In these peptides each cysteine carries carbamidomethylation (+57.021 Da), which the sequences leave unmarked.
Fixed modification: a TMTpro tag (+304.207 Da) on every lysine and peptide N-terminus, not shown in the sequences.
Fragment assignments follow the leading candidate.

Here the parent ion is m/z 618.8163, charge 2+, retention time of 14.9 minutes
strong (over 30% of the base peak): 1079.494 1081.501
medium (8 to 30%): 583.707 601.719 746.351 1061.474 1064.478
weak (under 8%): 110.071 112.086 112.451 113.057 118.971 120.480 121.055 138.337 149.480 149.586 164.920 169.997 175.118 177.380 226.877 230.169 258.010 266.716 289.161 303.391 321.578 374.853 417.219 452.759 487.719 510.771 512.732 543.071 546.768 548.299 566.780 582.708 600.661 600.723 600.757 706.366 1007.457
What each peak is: 112.086 (immonium R-NH3) | 175.118 (y1) | 289.161 (y2) | 417.219 (y3) | 548.299 (b3) | 706.366 (b5) | 746.351 (y7)
Match: GEGASNQNR
Conf.: 90%
Modified residues: only the fixed ones | Calculated monoisotopic mass: 1235.6179 Da | Precursor error: +0.1 ppm | Explained intensity: 9% | Bonds covered: 6 of 8 | Residues the ladder does not order: G1-E2, A4-S5

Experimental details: Species sampled: Mus musculus. Digestion protease: trypsin. Instrument = Orbitrap Fusion Lumos.